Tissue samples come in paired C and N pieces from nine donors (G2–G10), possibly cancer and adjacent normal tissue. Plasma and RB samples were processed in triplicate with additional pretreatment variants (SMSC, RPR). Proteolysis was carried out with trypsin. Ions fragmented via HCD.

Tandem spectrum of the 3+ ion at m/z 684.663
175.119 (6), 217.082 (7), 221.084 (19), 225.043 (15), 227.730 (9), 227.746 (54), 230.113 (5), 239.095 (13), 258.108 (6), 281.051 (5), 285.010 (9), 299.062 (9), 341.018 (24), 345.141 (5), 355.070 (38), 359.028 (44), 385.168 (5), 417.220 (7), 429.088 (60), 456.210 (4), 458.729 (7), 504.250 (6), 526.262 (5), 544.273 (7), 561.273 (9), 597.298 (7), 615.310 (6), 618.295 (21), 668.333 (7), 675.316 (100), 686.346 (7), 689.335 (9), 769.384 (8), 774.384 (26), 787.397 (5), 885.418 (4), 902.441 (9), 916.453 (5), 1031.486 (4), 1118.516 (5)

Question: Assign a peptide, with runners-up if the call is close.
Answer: QTTAAAAATFSEQVGGGSGGAGR, probability 99%

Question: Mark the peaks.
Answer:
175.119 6 y1
217.082 7 internal-SE
221.084 19 unassigned
225.043 15 unassigned
227.730 9 unassigned
227.746 54 unassigned
230.113 5 b2
239.095 13 unassigned
258.108 6 internal-EQ
281.051 5 unassigned
285.010 9 unassigned
299.062 9 unassigned
341.018 24 unassigned
345.141 5 internal-SEQ
355.070 38 unassigned
359.028 44 unassigned
385.168 5 b4-NH3
417.220 7 y5
429.088 60 unassigned
456.210 4 b5-NH3
458.729 7 unassigned
504.250 6 y6
526.262 5 b6-H2O
544.273 7 b6
561.273 9 y7
597.298 7 b7-H2O
615.310 6 b7
618.295 21 y8
668.333 7 b8-H2O
675.316 100 y9
686.346 7 b8
689.335 9 unassigned
769.384 8 b9-H2O
774.384 26 y10
787.397 5 b9
885.418 4 y11-NH3
902.441 9 y11
916.453 5 b10-H2O
1031.486 4 y12
1118.516 5 y13

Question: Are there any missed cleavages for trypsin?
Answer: Count: 0.

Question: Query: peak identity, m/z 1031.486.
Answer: Peak m/z 1031.486 -> y12: the last 12 residues (EQVGGGSGGAGR), charge 1+.